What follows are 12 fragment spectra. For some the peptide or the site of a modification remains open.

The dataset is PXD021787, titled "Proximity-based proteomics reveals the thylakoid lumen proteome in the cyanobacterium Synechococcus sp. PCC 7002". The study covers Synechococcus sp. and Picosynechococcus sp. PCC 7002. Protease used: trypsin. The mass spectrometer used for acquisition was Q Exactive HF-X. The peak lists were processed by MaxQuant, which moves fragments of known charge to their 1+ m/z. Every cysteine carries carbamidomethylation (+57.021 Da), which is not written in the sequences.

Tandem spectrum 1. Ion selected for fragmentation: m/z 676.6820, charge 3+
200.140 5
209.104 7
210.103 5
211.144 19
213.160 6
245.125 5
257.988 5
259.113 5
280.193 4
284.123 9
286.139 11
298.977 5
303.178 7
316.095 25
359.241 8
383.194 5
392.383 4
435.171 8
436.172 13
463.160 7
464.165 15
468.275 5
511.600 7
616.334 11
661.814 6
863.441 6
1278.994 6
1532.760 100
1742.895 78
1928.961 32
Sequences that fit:
* VGEPIPLAELENQGAELAR with a sodium ion in place of a proton (+21.982 Da) (unlocalised): toss-up
Labelled peaks:
211.14: PI internal
284.12: GEP internal
286.14: b3
359.24: y3
383.19: b4
616.33: y6
661.81: y12++
863.44: y16-NH3++
1532.76: y14
1742.90: y16
1928.96: y18

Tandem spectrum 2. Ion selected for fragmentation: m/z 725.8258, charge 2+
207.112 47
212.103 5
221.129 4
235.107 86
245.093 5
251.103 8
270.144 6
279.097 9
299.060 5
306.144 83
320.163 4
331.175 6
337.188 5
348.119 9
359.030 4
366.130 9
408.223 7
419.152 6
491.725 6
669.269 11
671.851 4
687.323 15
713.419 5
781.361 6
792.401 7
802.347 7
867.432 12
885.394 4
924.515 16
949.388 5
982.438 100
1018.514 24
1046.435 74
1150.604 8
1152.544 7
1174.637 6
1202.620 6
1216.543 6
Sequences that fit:
* AYAVPM[Oxidation]DFYW[Oxidation]R: likely
Labelled peaks:
207.11: a2
235.11: b2
245.09: PM[Oxidation] internal
306.14: b3
687.32: y4
802.35: y5
949.39: y6
982.44: y7-CH4SO
1046.44: y7
1152.54: y9-CH4SO
1216.54: y9

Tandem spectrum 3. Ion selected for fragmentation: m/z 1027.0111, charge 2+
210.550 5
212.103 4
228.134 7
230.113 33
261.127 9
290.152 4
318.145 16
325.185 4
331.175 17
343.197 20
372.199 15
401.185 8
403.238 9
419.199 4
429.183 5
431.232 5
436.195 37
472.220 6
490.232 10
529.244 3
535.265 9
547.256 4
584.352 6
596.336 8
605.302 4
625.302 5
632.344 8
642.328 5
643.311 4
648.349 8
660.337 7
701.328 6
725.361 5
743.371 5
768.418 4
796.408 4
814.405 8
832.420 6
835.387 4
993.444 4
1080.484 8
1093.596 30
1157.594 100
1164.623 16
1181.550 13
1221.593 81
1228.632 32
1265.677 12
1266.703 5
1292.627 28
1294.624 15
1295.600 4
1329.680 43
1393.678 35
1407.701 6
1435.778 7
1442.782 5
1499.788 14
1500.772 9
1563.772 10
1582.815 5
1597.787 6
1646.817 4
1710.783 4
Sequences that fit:
* TQLM[Oxidation]GLTAPEM[Dioxidation]TVLVGGMR: toss-up
Labelled peaks:
212.10: b2-H2O
230.11: b2
318.15: LM[Oxidation]G internal
325.19: b3-H2O
343.20: b3
431.23: LM[Oxidation]GL internal
472.22: b4-H2O
490.23: b4
529.24: b5-H2O
547.26: b5
596.34: b6-CH4SO
632.34: a6
642.33: b6-H2O
643.31: b6-NH3
660.34: b6
743.37: b7-H2O
814.41: b8-H2O
832.42: b8
1221.59: y11
1292.63: y12
1393.68: y13
1563.77: y15
1646.82: y16-CH4SO

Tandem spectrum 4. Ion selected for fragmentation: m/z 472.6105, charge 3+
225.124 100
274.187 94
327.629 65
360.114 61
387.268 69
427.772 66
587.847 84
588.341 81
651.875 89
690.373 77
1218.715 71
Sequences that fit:
* LQEILAPEIIVR with a sodium ion in place of a proton (+21.982 Da); the site is not settled: toss-up
Labelled peaks:
225.12: b2-NH3
274.19: y2
387.27: y3
587.85: y10++
651.88: y11++
690.37: b6

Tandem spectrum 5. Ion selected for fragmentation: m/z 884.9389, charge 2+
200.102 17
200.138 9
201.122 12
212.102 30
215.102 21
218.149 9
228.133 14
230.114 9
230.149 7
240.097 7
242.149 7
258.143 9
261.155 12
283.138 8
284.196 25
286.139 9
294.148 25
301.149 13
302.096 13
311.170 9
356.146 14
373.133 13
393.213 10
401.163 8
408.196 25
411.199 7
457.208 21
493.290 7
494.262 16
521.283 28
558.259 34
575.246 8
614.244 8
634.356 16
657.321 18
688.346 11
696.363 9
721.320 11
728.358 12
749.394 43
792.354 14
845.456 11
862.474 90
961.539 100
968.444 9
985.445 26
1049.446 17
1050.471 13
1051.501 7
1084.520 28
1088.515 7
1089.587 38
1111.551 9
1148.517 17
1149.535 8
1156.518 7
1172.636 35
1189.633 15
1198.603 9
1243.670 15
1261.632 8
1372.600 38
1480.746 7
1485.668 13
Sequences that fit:
* GLLLSETFIDSFYNK with a sodium ion in place of a proton (+21.982 Da); the site is not settled: toss-up
Labelled peaks:
261.16: y2
284.20: b3
1111.55: b10
1156.52: y9
1198.60: b11
1372.60: y11
1485.67: y12

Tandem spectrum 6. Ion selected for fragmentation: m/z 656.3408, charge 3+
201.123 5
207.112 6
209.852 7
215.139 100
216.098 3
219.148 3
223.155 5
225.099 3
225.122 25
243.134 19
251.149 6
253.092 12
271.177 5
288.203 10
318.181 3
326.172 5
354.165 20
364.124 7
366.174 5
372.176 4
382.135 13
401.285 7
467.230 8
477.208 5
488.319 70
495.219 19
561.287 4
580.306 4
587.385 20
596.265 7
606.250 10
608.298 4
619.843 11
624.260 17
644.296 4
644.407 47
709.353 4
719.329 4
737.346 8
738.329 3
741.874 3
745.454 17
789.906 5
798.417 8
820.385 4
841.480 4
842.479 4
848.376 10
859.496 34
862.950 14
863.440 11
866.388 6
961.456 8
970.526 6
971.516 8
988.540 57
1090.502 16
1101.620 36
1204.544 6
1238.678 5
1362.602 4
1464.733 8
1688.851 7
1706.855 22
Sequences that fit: not identified

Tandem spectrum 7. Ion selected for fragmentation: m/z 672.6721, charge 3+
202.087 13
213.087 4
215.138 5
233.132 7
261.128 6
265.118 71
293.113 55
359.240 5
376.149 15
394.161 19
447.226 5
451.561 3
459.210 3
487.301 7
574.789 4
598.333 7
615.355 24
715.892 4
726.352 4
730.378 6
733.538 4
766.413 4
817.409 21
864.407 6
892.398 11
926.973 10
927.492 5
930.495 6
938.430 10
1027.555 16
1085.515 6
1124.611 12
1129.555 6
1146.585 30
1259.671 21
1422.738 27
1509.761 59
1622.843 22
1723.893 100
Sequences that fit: unknown

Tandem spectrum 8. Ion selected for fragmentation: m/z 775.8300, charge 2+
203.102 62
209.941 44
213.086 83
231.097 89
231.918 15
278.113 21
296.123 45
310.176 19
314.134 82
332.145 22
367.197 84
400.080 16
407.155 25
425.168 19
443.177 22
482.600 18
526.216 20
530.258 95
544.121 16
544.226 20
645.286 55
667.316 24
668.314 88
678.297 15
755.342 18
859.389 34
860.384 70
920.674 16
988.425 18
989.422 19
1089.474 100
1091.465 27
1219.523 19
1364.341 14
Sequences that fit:
* ETTETESQN[Deamidated]YGYK: near certain
PTMs: deamidation on N9
Precursor mass error: +2.2 ppm
Share of listed intensity explained: 57%
Residues whose order the peaks leave open: E1-T2, E4-T5, S7-Q8, Y12-K13
Labelled peaks:
203.10: a2
213.09: b2-H2O
231.10: b2
310.18: y2
314.13: b3-H2O
332.15: b3
367.20: y3
407.16: QN[Deamidated]Y internal
443.18: b4-H2O
530.26: y4
544.23: b5-H2O
645.29: y5
860.38: y7
989.42: y8
1219.52: y10

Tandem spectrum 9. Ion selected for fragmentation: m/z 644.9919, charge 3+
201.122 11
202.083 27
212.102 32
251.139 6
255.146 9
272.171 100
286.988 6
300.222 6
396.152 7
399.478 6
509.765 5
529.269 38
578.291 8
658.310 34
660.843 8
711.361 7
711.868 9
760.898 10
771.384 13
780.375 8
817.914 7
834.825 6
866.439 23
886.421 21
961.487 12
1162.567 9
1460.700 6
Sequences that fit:
* SNPNVTLSLVDLEGAEPR + a sodium ion in place of a proton (+21.982 Da) (site open): very likely
Labelled peaks:
201.12: VT internal
202.08: b2
212.10: NP internal
255.15: y2-NH3
272.17: y2
396.15: b4-NH3
529.27: y5
658.31: y6
660.84: y12++
711.36: y13++
711.87: y13++ isotope
760.90: y14++
771.38: y7
817.91: y15++
866.44: y16++
1162.57: b11

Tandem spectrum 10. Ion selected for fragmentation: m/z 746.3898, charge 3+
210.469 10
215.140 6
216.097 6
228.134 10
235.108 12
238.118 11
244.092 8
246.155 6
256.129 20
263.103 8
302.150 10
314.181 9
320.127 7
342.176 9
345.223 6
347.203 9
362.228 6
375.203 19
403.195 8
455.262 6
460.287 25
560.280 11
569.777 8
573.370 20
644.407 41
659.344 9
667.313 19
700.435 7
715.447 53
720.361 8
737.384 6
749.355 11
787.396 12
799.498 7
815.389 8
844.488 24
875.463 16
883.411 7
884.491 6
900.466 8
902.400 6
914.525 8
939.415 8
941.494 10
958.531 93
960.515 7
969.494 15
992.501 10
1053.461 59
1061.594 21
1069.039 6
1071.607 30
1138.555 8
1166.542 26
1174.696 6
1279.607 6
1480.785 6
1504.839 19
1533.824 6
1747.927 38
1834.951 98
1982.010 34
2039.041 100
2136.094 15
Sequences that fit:
* TPGFSGADLANLINEAAILTAR plus a sodium ion in place of a proton (+21.982 Da), site not determined: very likely
Labelled peaks:
215.14: LT internal
216.10: SGA internal
228.13: a3
235.11: FS internal
238.12: b3-H2O
244.09: NE internal
246.16: y2
256.13: b3
302.15: PGF internal
347.20: y3
375.20: a4
403.20: b4
455.26: NLIN internal
460.29: y4
573.37: y5
644.41: y6
715.45: y7
844.49: y8
939.42: b10
941.49: y9-NH3
958.53: y9
1053.46: b11
1071.61: y10
1138.56: a12
1166.54: b12
1279.61: b13
1747.93: y17
1834.95: y18
1982.01: y19
2039.04: y20
2136.09: y21

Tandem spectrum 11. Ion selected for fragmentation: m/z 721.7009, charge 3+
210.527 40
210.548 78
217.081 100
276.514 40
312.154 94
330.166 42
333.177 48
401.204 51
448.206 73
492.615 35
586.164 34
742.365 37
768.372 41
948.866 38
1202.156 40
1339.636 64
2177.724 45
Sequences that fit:
* DTIALNPVYDKLDEKN[Deamidated]GEK: very likely
PTMs: deamidation on N16
Precursor mass error: +3.0 ppm
Share of listed intensity explained: 52%
Residues whose order the peaks leave open: D1-T2, L5-V8, Y9-K15, G17-K19
Labelled peaks:
217.08: b2
312.15: b3-H2O
330.17: b3
333.18: y3
401.20: b4
448.21: y4
1339.64: y11

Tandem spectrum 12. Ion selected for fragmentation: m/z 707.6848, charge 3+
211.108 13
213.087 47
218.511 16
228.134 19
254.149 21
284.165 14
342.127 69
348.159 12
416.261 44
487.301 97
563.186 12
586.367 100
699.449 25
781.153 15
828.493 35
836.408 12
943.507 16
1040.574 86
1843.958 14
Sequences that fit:
* IAVDAM[Oxidation]GGDYAPDEIVAGAIR isolated at M+1: very likely
PTMs: oxidation on M6
Share of listed intensity explained: 78%
Residues whose order the peaks leave open: I1-A11, P12-D13, G18-R21
Labelled peaks:
213.09: PD internal
228.13: VAG internal
342.13: PDE internal
416.26: y4
487.30: y5
586.37: y6
699.45: y7
828.49: y8
1040.57: y10